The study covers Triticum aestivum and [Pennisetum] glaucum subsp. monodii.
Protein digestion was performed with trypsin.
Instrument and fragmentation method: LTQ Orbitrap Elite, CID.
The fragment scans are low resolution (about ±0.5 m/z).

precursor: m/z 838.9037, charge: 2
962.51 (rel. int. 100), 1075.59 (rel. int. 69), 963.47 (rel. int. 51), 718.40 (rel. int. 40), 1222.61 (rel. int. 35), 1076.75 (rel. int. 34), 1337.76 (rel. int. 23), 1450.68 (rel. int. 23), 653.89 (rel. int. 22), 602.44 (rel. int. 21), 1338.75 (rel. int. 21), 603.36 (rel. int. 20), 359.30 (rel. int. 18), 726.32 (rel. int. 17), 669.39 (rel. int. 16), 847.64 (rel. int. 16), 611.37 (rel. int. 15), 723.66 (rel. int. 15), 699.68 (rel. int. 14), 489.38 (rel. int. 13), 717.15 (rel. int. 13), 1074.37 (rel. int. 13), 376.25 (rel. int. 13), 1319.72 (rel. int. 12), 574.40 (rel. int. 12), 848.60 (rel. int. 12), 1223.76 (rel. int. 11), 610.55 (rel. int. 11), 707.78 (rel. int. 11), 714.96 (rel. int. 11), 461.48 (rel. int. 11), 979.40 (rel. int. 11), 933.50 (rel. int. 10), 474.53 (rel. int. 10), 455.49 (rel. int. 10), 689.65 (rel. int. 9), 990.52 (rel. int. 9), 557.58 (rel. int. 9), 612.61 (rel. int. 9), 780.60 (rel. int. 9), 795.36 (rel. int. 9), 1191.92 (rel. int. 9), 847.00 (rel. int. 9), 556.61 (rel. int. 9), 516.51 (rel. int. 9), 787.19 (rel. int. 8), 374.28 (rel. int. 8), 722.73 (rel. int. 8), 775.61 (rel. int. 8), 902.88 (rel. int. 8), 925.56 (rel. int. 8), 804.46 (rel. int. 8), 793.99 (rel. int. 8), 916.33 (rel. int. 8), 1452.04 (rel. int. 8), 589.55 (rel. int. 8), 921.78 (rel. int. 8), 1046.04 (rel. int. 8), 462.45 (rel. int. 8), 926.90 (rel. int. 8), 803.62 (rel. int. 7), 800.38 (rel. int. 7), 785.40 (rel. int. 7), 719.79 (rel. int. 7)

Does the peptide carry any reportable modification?
No modification to report.

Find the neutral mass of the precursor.
1675.793 Da, found by subtracting 1.00728 from the m/z and multiplying the difference by 2.

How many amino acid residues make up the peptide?
Its length is 14 residues.

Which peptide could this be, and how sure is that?
LLLDFLDEDEDSPR (99%)

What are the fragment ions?
962.51 is y8; 1075.59 is y9; 963.47 is y8 isotope; 718.40 is y6; 1222.61 is y10; 1076.75 is y9 isotope; 1337.76 is y11; 1450.68 is y12; 602.44 is b5; 1338.75 is y11 isotope; 603.36 is y5; 359.30 is y3; 669.39 is y11++; 574.40 is a5; 1223.76 is y10 isotope; 455.49 is b4